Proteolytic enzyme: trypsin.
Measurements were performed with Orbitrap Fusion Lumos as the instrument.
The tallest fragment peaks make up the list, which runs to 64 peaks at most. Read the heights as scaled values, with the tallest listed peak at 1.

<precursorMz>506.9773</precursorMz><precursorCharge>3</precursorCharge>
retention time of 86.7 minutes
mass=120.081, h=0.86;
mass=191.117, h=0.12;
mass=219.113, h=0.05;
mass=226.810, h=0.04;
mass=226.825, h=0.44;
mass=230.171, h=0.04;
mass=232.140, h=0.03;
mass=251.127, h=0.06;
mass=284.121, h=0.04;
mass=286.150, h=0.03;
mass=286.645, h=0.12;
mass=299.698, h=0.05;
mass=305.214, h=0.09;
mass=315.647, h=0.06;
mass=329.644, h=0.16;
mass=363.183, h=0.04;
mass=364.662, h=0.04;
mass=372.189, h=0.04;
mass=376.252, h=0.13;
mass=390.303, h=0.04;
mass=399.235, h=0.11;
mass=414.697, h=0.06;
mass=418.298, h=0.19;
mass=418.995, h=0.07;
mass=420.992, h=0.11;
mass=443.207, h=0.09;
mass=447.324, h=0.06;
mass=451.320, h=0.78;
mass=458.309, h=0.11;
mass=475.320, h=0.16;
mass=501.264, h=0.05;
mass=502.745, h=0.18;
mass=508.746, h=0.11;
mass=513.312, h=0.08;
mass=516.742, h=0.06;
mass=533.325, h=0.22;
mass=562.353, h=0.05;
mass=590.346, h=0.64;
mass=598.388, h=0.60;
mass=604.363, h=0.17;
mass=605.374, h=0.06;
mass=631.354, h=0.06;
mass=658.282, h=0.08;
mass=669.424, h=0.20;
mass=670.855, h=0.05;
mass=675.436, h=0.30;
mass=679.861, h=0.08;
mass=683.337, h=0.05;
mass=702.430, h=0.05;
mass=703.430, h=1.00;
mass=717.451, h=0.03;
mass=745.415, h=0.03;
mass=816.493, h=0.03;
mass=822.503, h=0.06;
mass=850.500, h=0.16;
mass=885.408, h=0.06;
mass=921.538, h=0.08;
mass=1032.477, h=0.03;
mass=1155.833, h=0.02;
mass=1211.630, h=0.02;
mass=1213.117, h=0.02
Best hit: [+304.2071]-LN[+0.9840]GLFAFK[+304.2071] (very high, 99%)
Modifications: a TMTpro tag on the N-terminus, deamidation on N2 and a TMTpro tag on K8
Formula: C61[13C]14H117N11[15N]4O17
Theoretical neutral mass: 1517.9103 Da
Precursor mass error: -0.1 ppm
Matched intensity: 62%
Backbone bonds with an ion: 7 of 7
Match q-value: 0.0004
Source protein: Large ribosomal subunit protein uL3 (rplC, Q6MJ15)
Position in protein: 15-22
Measured neutral mass: 1517.910 Da
Residues the ladder does not order: none
Matched peaks:
mass=120.081, h=0.86, label=F immonium;
mass=191.117, h=0.12, label=int. FA-CO;
mass=219.113, h=0.05, label=int. FA;
mass=226.810, h=0.04, label=unknown;
mass=226.825, h=0.44, label=unknown;
mass=230.171, h=0.04, label=unknown;
mass=232.140, h=0.03, label=unknown;
mass=251.127, h=0.06, label=unknown;
mass=284.121, h=0.04, label=unknown;
mass=286.150, h=0.03, label=unknown;
mass=286.645, h=0.12, label=unknown;
mass=299.698, h=0.05, label=y2++;
mass=305.214, h=0.09, label=intact tag;
mass=315.647, h=0.06, label=unknown;
mass=329.644, h=0.16, label=unknown;
mass=363.183, h=0.04, label=unknown;
mass=364.662, h=0.04, label=unknown;
mass=372.189, h=0.04, label=unknown;
mass=376.252, h=0.13, label=unknown;
mass=390.303, h=0.04, label=a1+;
mass=399.235, h=0.11, label=unknown;
mass=414.697, h=0.06, label=unknown;
mass=418.298, h=0.19, label=b1+;
mass=418.995, h=0.07, label=unknown;
mass=420.992, h=0.11, label=unknown;
mass=443.207, h=0.09, label=unknown;
mass=447.324, h=0.06, label=unknown;
mass=451.320, h=0.78, label=y1+;
mass=458.309, h=0.11, label=unknown;
mass=475.320, h=0.16, label=unknown;
mass=501.264, h=0.05, label=unknown;
mass=502.745, h=0.18, label=unknown;
mass=508.746, h=0.11, label=unknown;
mass=513.312, h=0.08, label=unknown;
mass=516.742, h=0.06, label=unknown;
mass=533.325, h=0.22, label=b2+;
mass=562.353, h=0.05, label=a3+;
mass=590.346, h=0.64, label=b3+;
mass=598.388, h=0.60, label=y2+;
mass=604.363, h=0.17, label=unknown;
mass=605.374, h=0.06, label=unknown;
mass=631.354, h=0.06, label=unknown;
mass=658.282, h=0.08, label=unknown;
mass=669.424, h=0.20, label=y3+;
mass=670.855, h=0.05, label=unknown;
mass=675.436, h=0.30, label=a4+;
mass=679.861, h=0.08, label=unknown;
mass=683.337, h=0.05, label=unknown;
mass=702.430, h=0.05, label=unknown;
mass=703.430, h=1.00, label=b4+;
mass=717.451, h=0.03, label=unknown;
mass=745.415, h=0.03, label=unknown;
mass=816.493, h=0.03, label=y4+;
mass=822.503, h=0.06, label=a5+;
mass=850.500, h=0.16, label=b5+;
mass=885.408, h=0.06, label=unknown;
mass=921.538, h=0.08, label=b6+;
mass=1032.477, h=0.03, label=unknown;
mass=1155.833, h=0.02, label=unknown;
mass=1211.630, h=0.02, label=unknown;
mass=1213.117, h=0.02, label=unknown